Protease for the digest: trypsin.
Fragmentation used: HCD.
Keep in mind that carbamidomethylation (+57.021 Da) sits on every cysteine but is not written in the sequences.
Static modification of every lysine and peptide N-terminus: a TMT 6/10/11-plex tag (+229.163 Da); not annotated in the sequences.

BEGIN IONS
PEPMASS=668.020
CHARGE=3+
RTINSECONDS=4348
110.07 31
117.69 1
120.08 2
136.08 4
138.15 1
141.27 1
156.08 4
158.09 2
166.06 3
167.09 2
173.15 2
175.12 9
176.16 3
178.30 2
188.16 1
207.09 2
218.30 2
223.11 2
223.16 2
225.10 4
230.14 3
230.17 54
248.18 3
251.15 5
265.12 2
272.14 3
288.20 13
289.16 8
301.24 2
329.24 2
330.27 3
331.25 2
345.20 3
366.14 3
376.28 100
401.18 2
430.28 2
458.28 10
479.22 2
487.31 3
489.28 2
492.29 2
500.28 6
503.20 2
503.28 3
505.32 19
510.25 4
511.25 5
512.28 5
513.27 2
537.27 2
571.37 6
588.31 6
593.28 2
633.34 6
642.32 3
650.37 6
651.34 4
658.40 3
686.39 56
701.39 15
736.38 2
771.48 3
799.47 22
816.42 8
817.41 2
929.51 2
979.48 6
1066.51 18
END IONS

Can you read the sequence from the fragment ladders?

The uncharged mass of the precursor at m/z 668.020 (3+) is 2001.038 Da.

y ions read from the C-terminal end; the starting point is water plus a proton (19.018):
y1 175.12: +156.10 = R
y2 289.16: +114.04 = N
y? 588.31: +299.15 = a gap that could be L/I + W
y? 701.39: +113.08 = L/I
y? 816.42: +115.03 = D
y? 979.48: +163.06 = Y
y? 1066.51: +87.03 = S
Going from the last y ion to the whole peptide (MH+): 935.54 = a gap, left open

In the b series, reading runs from the N-terminus and begins at a proton (1.007):
b1 329.24: +328.23 = V with the terminal +229.16
b2 458.28: +129.04 = E
b3 571.37: +113.09 = L/I
b4 686.39: +115.02 = D
b5 799.47: +113.08 = L/I

Between the cleavages of b 799.47 and y 1066.51, by the precursor mass: 137.07 = H

The steps fix VELDLHSYDL[gap 299.15]NR, where a mass stands for residues that they leave open. L = Leu or Ile.

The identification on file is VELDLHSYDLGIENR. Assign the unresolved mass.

299.15: GIE, 299.148 by calculation
The peptide's calculated mass is 2001.037 Da.

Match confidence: 0.99
Fragment matches: 175.12 [y1]; 289.16 [y2]; 588.31 [y5]; 701.39 [y6]; 816.42 [y7]; 979.48 [y8]; 1066.51 [y9]; 329.24 [b1]; 458.28 [b2]; 571.37 [b3]; 686.39 [b4]; 799.47 [b5]; 512.28 [b7²⁺]; 651.34 [b9²⁺]; 736.38 [b11²⁺]; 158.09 [y1-NH3]; 272.14 [y2-NH3]; 401.18 [y3-NH3]; 593.28 [y10-H2O²⁺]; 503.28 [b7-H2O²⁺]; 642.32 [b9-H2O²⁺]; 301.24 [a1]; 430.28 [a2]; 658.40 [a4]; 771.48 [a5]; 207.09 [internal HS-H2O]; 223.16 [internal LH-CO]; 225.10 [internal HS]; 251.15 [internal LH]; 110.07 [imm. H]; 136.08 [imm. Y]; 230.17 [tag ion]